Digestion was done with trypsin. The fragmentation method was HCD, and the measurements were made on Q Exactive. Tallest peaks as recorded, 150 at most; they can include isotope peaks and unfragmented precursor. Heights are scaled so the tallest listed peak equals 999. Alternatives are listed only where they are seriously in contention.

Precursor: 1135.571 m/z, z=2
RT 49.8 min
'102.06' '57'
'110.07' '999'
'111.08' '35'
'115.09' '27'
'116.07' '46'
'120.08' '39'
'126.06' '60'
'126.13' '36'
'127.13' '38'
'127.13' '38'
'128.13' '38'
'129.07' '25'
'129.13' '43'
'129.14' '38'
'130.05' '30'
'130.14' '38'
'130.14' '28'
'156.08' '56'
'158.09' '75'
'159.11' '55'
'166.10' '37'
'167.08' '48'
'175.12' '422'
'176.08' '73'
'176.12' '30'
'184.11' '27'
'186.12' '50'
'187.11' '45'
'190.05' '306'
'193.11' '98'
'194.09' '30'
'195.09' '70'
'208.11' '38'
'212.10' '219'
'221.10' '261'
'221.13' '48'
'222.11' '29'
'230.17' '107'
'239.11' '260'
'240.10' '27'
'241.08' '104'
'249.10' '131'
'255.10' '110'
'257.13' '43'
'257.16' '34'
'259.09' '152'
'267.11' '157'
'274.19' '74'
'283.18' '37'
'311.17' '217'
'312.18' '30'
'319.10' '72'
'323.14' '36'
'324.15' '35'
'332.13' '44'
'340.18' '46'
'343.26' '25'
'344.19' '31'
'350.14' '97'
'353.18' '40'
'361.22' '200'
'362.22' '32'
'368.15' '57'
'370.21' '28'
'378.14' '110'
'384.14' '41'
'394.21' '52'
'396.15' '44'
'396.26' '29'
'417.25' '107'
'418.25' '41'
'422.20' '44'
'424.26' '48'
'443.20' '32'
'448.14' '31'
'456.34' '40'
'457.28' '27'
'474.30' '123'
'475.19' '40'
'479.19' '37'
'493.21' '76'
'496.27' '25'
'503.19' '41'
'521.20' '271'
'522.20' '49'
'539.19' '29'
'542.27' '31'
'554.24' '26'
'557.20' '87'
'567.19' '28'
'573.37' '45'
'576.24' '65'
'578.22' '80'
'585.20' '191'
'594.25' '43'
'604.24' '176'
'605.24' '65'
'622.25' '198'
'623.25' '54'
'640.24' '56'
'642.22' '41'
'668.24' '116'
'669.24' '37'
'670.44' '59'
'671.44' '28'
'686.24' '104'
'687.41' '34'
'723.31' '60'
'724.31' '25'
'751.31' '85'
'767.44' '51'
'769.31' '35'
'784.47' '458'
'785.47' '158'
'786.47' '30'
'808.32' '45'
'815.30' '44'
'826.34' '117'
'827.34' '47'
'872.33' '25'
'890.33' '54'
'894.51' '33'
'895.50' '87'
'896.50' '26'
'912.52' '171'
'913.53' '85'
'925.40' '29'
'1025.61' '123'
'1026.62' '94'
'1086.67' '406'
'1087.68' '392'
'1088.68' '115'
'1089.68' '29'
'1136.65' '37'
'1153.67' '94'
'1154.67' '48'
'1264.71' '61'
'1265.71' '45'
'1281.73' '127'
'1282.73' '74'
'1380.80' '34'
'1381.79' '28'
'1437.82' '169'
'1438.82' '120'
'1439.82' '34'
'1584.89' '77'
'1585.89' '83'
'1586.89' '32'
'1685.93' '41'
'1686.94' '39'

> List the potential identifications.
(ac)-M(ox)EEHTFGVQQIQPNVISVR
Estimated confidence: high, 99%

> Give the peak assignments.
imm E 102.06
imm H 110.07
imm H 13C 111.08
imm F 120.08
tag reporter 126.13
tag reporter 127.13
tag reporter 127.13
tag reporter 128.13
tag reporter 129.13
tag reporter 129.14
tag reporter 130.14
tag reporter 130.14
y1-NH3 158.09
SV-CO internal 159.11
y1 175.12
y1 13C 176.12
PN-CO internal 184.11
SV internal 187.11
b1 190.05
PN internal 212.10
HT-H2O internal 221.10
HT-H2O internal 13C 222.11
HT internal 239.11
EE-H2O internal 241.08
EH-H2O internal 249.10
b2-CH4SO 255.10
QQ internal 257.13
y2-NH3 257.16
EE internal 259.09
EH internal 267.11
y2 274.19
PNV internal 311.17
PNV internal 13C 312.18
b2 319.10
y3-NH3 344.19
EHT-H2O internal 350.14
y3 361.22
y3 13C 362.22
EHT internal 368.15
QQI internal 370.21
EEH-H2O internal 378.14
b3-CH4SO 384.14
EEH internal 396.15
PNVI internal 424.26
HTFG internal 443.20
b3 448.14
y4-NH3 457.28
y4 474.30
b4-CH4SO 521.20
b4-CH4SO 13C 522.20
a4 557.20
b4-H2O 567.19
y5 573.37
b4 585.20
b5-CH4SO 622.25
b5-CH4SO 13C 623.25
b5-H2O 668.24
b5-H2O 13C 669.24
b5 686.24
y6 687.41
y7-NH3 767.44
b6-CH4SO 769.31
y7 784.47
y7 13C 785.47
y7 13C2 786.47
b6-H2O 815.30
b7-CH4SO 826.34
b7-CH4SO 13C 827.34
b7-H2O 872.33
b7 890.33
y8-H2O 894.51
y8-NH3 895.50
y8-NH3 13C 896.50
y8 912.52
y8 13C 913.53
b8-CH4SO 925.40
y9 1025.61
y9 13C 1026.62
y10 1153.67
y10 13C 1154.67
y11-NH3 1264.71
y11-NH3 13C 1265.71
y11 1281.73
y11 13C 1282.73
y12 1380.80
y13 1437.82
y13 13C 1438.82
y13 13C2 1439.82
y14 1584.89
y14 13C 1585.89
y14 13C2 1586.89
y15 1685.93
y15 13C 1686.94

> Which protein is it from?
Nitric oxide synthase 1 (Nos1, Q9Z0J4), residues 1 to 19 (not unique: other genes encoding it, 1).